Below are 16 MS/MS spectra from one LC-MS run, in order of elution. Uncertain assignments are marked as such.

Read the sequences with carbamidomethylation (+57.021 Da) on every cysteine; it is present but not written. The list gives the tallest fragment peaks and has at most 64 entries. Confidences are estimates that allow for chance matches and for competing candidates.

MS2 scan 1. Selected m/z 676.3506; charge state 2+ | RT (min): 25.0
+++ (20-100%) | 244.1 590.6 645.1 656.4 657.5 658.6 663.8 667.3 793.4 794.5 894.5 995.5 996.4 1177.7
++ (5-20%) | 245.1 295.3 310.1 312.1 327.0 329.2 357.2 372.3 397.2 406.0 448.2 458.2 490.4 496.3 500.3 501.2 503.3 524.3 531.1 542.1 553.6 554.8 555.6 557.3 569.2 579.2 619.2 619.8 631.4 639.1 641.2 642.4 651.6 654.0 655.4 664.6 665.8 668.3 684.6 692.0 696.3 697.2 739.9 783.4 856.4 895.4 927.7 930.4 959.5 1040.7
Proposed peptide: TAAITTHCALHR, probability 99%
Fragment matches: 312.1: y2; 496.3: y4; 656.4: y5; 793.4: y6; 397.2: y6++; 894.5: y7; 995.5: y8; 554.8: y9++; 590.6: y10++; 244.1: b3; 357.2: b4; 458.2: b5; 696.3: b7; 856.4: b8; 927.7: b9; 1040.7: b10; 1177.7: b11; 295.3: y2-NH3; 329.2: a4; 667.3: precursor-H2O++; 895.4: y7 isotope; 996.4: y8 isotope

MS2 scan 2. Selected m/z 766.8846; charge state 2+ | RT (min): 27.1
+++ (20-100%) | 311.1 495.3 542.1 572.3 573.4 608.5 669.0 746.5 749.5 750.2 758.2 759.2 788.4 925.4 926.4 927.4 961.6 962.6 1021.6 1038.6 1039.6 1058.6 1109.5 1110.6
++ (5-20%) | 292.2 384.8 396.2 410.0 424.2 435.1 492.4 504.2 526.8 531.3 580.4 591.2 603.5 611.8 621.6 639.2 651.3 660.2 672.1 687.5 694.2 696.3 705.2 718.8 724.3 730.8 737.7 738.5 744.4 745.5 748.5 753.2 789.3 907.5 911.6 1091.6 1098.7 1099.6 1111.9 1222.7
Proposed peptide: PVNIALHTDHCQK, probability 99%
Fragment matches: 435.1: y3; 572.3: y4; 788.4: y6; 925.4: y7; 1038.6: y8; 1109.5: y9; 1222.7: y10; 669.0: y11++; 311.1: b3; 424.2: b4; 495.3: b5; 608.5: b6; 745.5: b7; 961.6: b9; 1098.7: b10; 1091.6: y9-H2O; 396.2: a4; 580.4: a6; 758.2: precursor-H2O++; 789.3: y6 isotope; 926.4: y7 isotope; 962.6: b9 isotope; 1039.6: y8 isotope; 1110.6: y9 isotope

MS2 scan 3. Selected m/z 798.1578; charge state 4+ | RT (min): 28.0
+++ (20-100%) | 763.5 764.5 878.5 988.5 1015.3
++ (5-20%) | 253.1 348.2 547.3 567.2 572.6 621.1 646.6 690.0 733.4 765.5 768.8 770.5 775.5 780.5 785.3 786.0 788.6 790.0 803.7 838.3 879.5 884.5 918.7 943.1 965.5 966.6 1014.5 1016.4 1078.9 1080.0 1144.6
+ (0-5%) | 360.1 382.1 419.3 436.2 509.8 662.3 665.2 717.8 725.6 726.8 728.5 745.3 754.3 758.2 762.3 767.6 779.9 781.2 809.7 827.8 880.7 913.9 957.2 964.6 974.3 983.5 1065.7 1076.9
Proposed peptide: QVHAQVSSHQRPNTVIYVEHDPVYTAGR with an M+1 precursor, probability 85%
Fragment matches: 567.2: y5; 763.5: y7; 878.5: y8; 1015.3: y9; 1144.6: y10; 436.2: b4; 786.0: b14++; 348.2: b3-NH3; 547.3: b5-NH3; 733.4: b7-NH3 or y19-H2O+++; 764.5: y7 isotope; 879.5: y8 isotope; 1016.4: y9 isotope

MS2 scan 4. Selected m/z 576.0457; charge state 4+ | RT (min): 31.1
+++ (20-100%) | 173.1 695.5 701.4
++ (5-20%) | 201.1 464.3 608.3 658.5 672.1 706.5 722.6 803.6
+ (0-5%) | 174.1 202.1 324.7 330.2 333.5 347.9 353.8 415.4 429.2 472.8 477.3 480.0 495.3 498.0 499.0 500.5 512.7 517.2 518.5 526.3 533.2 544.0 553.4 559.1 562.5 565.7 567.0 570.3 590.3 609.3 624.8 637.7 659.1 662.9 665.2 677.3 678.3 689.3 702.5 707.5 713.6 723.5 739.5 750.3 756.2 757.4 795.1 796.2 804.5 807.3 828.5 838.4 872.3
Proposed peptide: TVETKPFPQGAPHNGLEWHR, probability 50%; else TVETKPFPQGAPHN(deam)GLQWHR, probability 20%; else TVETKPFPQ(deam)GAPHNGLQWHR, probability 5%
Fragment matches (first sequence): 701.4: y12++; 201.1: b2; 803.6: b7; 173.1: a2; 658.5: y17+++ or b18-NH3+++; 804.5: b7 isotope

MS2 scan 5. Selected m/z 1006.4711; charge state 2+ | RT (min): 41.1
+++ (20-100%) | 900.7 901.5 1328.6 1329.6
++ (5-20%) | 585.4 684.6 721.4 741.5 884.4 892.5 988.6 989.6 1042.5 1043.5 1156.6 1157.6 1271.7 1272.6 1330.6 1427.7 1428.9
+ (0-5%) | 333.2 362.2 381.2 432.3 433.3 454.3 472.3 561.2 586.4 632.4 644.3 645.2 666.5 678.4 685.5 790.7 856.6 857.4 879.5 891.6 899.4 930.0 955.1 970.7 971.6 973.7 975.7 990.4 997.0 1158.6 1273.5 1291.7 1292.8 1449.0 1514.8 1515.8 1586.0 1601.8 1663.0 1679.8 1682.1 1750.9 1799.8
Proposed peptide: IVPTSSVGN(deam)NSAYCEVADK, probability 80%; else IVPTSSVGNN(deam)SAYCEVADK, probability 20%
Localization is not certain.
Fragment matches (first sequence): 333.2: y3; 432.3: y4; 561.2: y5; 721.4: y6; 884.4: y7; 1042.5: y9; 1156.6: y10; 1271.7: y11; 1328.6: y12; 1427.7: y13; 1514.8: y14; 1601.8: y15; 1799.8: y17; 900.7: y17++; 585.4: b6; 684.6: b7; 741.5: b8; 856.6: b9; 970.7: b10; 1291.7: b13; 1679.8: b16; 1750.9: b17; 666.5: b7-H2O; 586.4: b6 isotope; 685.5: b7 isotope; 857.4: b9 isotope; 1157.6: y10 isotope; 1272.6: y11 isotope; 1292.8: b13 isotope; 1329.6: y12 isotope; 1515.8: y14 isotope

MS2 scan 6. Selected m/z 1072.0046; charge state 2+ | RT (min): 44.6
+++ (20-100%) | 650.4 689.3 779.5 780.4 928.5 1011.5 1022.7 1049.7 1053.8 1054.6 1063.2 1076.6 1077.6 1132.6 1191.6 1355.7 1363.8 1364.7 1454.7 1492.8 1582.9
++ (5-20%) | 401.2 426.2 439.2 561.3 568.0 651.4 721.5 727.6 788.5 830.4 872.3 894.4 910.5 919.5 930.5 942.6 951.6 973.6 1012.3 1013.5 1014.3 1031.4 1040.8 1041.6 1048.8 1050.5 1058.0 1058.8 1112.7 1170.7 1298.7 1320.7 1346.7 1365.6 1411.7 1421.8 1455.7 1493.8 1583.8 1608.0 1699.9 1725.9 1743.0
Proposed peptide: AAAWHLATEDPTVPNETYR with an M+1 precursor, probability 55%
Fragment matches: 439.2: y3; 779.5: y6; 1076.6: y9; 1191.6: y10; 1320.7: y11; 1421.8: y12; 1492.8: y13; 1743.0: y15; 872.3: y15++; 650.4: b6; 721.5: b7; 951.6: b9; 1363.8: b13; 1725.9: y15-NH3; 780.4: y6 isotope; 1077.6: y9 isotope; 1364.7: b13 isotope; 1493.8: y13 isotope

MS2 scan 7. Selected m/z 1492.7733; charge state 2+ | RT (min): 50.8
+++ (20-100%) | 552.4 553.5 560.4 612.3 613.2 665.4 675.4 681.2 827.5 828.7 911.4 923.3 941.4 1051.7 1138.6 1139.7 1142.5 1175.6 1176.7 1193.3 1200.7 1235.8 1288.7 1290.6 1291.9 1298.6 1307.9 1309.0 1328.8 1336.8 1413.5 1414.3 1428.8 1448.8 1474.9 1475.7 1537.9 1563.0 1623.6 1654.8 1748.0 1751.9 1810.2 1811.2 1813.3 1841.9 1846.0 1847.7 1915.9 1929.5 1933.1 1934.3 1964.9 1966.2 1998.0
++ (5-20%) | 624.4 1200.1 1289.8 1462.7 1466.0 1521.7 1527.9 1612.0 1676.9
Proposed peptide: SAPDVDGKPALSVANSSVITTQVADSAPSAK with an M+1 precursor, probability 60%; else SAPDVDGKPALSVAN(deam)SSVITTQVADSAPSAK, probability 20%; else SAPDVDGKPALSVANSSVITTQ(deam)VADSAPSAK, probability 5%
Either deamidation, or the instrument picked a heavier isotope.
Fragment matches (first sequence): 560.4: y6; 675.4: y7; 1175.6: y12; 1288.7: y13; 1474.9: y15; 1846.0: y19; 1933.1: y20; 1413.5: y29++; 1448.8: y30++; 1051.7: b11; 1138.6: b12; 1291.9: b27++; 827.5: y9-H2O; 1915.9: y20-NH3; 624.4: b7-H2O; 1290.6: b14-H2O; 1176.7: y12 isotope; 1289.8: y13 isotope; 1934.3: y20 isotope

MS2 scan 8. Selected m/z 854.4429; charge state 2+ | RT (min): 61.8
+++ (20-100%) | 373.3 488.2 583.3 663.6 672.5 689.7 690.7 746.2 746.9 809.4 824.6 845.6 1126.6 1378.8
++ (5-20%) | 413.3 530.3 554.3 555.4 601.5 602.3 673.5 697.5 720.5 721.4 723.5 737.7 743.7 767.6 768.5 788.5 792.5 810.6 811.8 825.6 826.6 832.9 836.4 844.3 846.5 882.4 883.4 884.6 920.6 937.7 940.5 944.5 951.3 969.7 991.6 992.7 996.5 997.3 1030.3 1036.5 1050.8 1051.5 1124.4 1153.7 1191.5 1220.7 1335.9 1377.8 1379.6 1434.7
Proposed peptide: SELPDDLQHALDVVR with an M+1 precursor, probability 98%
Fragment matches: 373.3: y3; 488.2: y4; 601.5: y5; 672.5: y6; 809.4: y7; 937.7: y8; 1050.8: y9; 1377.8: y12; 689.7: y12++; 746.2: y13++; 792.5: y7-NH3; 583.3: y10++ or y5-H2O; 810.6: y7 isotope

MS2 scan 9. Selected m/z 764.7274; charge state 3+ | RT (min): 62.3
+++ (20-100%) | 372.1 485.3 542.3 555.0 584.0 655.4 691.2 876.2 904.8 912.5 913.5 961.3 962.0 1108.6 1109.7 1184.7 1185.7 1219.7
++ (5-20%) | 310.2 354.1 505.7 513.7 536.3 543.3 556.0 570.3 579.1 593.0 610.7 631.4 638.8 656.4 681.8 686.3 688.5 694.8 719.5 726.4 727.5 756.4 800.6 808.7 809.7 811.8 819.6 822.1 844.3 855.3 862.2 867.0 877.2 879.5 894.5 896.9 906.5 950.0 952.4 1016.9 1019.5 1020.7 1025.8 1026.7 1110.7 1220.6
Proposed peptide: GLTTHAGQLFSAPVGEALGIESH, probability 99%
Fragment matches: 372.1: y3; 485.3: y4; 542.3: y5; 655.4: y6; 726.4: y7; 855.3: y8; 912.5: y9; 1108.6: y11; 555.0: y11++; 879.5: b9; 1026.7: b10; 1184.7: b12; 593.0: b12++; 691.2: b14++; 719.5: b15++; 876.2: b18++; 904.8: b19++; 961.3: b20++; 1025.8: b21++; 894.5: y9-H2O; 584.0: b12-H2O++; 867.0: b18-H2O++; 543.3: y5 isotope; 656.4: y6 isotope; 913.5: y9 isotope; 1109.7: y11 isotope

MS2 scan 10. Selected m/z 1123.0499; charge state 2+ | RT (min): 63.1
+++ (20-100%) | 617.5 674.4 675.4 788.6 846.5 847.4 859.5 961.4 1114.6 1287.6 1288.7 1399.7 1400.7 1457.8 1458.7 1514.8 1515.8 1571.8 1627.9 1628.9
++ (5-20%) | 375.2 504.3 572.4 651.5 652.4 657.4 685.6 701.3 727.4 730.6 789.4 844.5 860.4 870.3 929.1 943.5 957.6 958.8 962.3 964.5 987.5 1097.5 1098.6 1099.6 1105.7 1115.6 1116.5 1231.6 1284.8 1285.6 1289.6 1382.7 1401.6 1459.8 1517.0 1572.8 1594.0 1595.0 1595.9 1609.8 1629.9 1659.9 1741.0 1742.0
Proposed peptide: IGFAEVIGGLGDQ(deam)QAHFEAER, probability 85%; else IGFAEVIGGLGDQQ(deam)AHFEAER, probability 10%
Localization is not certain.
Fragment matches (first sequence): 375.2: y3; 504.3: y4; 651.5: y5; 788.6: y6; 859.5: y7; 987.5: y8; 1231.6: y10; 701.3: y12++; 1458.7: y13; 1515.8: y14; 1628.9: y15; 929.1: y17++; 964.5: y18++; 617.5: b6; 730.6: b7; 844.5: b9; 957.6: b10; 1457.8: b15; 1595.0: b16; 1742.0: b17; 1098.6: y9-H2O; 860.4: y7 isotope; 1459.8: y13 isotope; 1517.0: y14 isotope; 1595.9: b16 isotope; 1629.9: y15 isotope

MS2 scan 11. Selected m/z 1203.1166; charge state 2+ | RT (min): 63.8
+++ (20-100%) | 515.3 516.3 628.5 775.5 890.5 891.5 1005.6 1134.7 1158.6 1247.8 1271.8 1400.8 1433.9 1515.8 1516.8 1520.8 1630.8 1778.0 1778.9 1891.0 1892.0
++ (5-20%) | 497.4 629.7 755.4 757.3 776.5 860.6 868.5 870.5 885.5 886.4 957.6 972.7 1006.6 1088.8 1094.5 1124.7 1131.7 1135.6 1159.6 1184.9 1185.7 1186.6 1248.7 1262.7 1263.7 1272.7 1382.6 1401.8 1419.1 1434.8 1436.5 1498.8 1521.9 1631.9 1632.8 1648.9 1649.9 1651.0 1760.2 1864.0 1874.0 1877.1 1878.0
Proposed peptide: KASELVEQSWIEN(deam)DFIPTVAK, probability 99%
Fragment matches: 515.3: y5; 775.5: y7; 890.5: y8; 1005.6: y9; 1134.7: y10; 1247.8: y11; 1433.9: y12; 1520.8: y13; 1648.9: y14; 1778.0: y15; 1877.1: y16; 757.3: b7; 885.5: b8; 972.7: b9; 1158.6: b10; 1271.8: b11; 1400.8: b12; 1515.8: b13; 1630.8: b14; 1891.0: b16; 497.4: y5-H2O; 868.5: b8-NH3; 1498.8: b13-NH3; 1874.0: b16-NH3; 628.5: y6 or b6; 516.3: y5 isotope; 776.5: y7 isotope; 886.4: b8 isotope; 891.5: y8 isotope; 1006.6: y9 isotope; 1135.6: y10 isotope; 1159.6: b10 isotope; 1248.7: y11 isotope; 1272.7: b11 isotope; 1401.8: b12 isotope; 1434.8: y12 isotope; 1516.8: b13 isotope; 1521.9: y13 isotope; 1649.9: y14 isotope; 1778.9: y15 isotope; 1878.0: y16 isotope; 1892.0: b16 isotope

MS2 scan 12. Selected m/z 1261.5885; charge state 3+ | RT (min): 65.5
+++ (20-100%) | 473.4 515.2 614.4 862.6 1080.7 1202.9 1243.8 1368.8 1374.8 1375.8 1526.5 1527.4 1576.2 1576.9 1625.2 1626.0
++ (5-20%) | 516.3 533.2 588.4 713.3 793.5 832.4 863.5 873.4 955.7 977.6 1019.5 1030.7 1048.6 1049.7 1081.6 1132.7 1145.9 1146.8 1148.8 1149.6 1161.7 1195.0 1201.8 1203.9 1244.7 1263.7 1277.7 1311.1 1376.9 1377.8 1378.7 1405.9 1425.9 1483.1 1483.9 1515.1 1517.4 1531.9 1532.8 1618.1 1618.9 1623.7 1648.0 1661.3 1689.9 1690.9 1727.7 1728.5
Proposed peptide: EAQGFVVSDNDDTDEPEQQ(deam)VMVAGATADPVKDYLK, probability 40%; else EAQGFVVSDNDDTDEPEQ(deam)QVMVAGATADPVKDYLK, probability 40%
Localization is not certain.
Fragment matches (first sequence): 862.6: y7; 977.6: y8; 1048.6: y9; 1149.6: y10; 1277.7: y12; 1080.7: y20++; 1145.9: y21++; 1202.9: y22++; 1311.1: y24++; 1368.8: y25++; 1425.9: y26++; 1483.1: y27++; 1526.5: y28++; 1576.2: y29++; 1626.0: y30++; 1727.7: y32++; 533.2: b5; 1623.7: b31++; 1132.7: y10-NH3; 515.2: b5-H2O; 614.4: b6-H2O; 713.3: b7-H2O; 1019.5: a10; 516.3: b5-H2O isotope; 863.5: y7 isotope

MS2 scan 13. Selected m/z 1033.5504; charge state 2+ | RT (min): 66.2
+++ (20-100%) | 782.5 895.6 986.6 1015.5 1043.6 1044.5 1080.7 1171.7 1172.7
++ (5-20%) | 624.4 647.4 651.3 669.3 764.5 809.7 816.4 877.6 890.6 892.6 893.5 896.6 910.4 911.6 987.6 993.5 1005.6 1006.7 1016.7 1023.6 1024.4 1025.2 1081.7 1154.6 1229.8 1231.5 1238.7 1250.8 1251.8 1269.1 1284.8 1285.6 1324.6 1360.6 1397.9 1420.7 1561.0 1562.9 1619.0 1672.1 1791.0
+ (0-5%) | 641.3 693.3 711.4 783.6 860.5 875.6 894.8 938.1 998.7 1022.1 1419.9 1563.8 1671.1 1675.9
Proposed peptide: ALSAYYLIQPAEVSSNLAR, probability 90%
Fragment matches: 647.4: y6; 875.6: y8; 1043.6: y10; 1171.7: y11; 1284.8: y12; 1397.9: y13; 1561.0: y14; 669.3: b6; 782.5: b7; 895.6: b8; 1023.6: b9; 1419.9: b13; 1154.6: y11-NH3; 651.3: b6-H2O; 764.5: b7-H2O; 877.6: b8-H2O; 1005.6: b9-H2O; 641.3: a6; 1024.4: precursor-H2O++; 783.6: b7 isotope; 896.6: b8 isotope; 1044.5: y10 isotope; 1172.7: y11 isotope; 1285.6: y12 isotope

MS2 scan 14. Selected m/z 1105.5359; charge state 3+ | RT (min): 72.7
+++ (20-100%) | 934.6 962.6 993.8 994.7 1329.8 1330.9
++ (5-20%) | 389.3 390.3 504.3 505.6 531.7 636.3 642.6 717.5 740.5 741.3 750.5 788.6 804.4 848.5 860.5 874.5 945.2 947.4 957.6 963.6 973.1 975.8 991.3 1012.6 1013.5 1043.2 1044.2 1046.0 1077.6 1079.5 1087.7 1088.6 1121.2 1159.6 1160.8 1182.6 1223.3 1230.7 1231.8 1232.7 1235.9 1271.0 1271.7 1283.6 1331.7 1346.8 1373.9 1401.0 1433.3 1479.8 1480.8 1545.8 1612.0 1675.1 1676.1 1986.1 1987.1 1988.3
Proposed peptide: VVHYADLDVFAVPYDMPVTGYGTSNVN(deam)TLR, probability 80%; else VVHYADLDVFAVPYDMPVTGYGTSN(deam)VNTLR, probability 5%
Localization is not certain.
Fragment matches (first sequence): 389.3: y3; 504.3: y4; 717.5: y6; 804.4: y7; 962.6: y9; 1182.6: y11; 1283.6: y12; 642.6: y12++; 1479.8: y14; 740.5: y14++; 945.2: y17++; 1986.1: y18; 993.8: y18++; 1043.2: y19++; 1012.6: b9; 1159.6: b10; 1230.7: b11; 1329.8: b12; 963.6: y9 isotope; 1231.8: b11 isotope; 1330.9: b12 isotope; 1480.8: y14 isotope; 1987.1: y18 isotope

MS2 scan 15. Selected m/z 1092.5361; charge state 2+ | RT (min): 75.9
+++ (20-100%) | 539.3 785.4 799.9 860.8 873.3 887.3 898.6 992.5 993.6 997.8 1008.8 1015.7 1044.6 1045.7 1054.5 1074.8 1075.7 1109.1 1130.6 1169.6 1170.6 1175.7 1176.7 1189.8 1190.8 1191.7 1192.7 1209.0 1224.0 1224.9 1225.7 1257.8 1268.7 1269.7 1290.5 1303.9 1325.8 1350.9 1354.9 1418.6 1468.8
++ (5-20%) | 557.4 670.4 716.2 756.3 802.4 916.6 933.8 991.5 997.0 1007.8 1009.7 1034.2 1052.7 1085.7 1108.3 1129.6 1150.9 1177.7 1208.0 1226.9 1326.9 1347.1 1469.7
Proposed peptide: VFAIGVESIVN(deam)GGGADSAFNMK, probability 90%
Fragment matches: 539.3: y4; 1054.5: y11; 1169.6: y12; 1268.7: y13; 1468.8: y15; 916.6: b9; 1015.7: b10; 1130.6: b11; 785.4: b8-H2O; 898.6: b9-H2O; 1354.9: b15-H2O; 1170.6: y12 isotope; 1269.7: y13 isotope; 1469.7: y15 isotope

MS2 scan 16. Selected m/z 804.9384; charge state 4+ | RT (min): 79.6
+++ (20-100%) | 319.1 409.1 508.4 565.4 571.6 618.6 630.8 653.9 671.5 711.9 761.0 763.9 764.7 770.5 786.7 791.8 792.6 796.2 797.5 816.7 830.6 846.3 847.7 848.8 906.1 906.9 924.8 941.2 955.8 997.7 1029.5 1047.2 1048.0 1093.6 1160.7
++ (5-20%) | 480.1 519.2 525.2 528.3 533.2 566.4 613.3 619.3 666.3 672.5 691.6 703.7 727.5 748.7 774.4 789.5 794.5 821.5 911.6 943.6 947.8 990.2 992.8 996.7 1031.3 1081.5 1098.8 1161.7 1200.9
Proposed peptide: KGVVSSIVNFGAFVDLGGVDGLVHVSELSWK with an M+1 precursor, probability 90%
Fragment matches: 533.2: y4; 791.8: y15++; 848.8: y16++; 906.1: y17++; 955.8: y18++; 1029.5: y19++; 1093.6: y21++; 671.5: b7; 770.5: b8; 653.9: b13++; 703.7: b14++; 761.0: b15++; 846.3: b17++; 672.5: b7 isotope

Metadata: Sample origin: Cutibacterium granulosum DSM 20700. Enzyme: trypsin. Spectra were acquired by CID fragmentation; the instrument was Orbitrap Fusion Lumos. Fragment masses are of low resolution, good to about 0.5 m/z.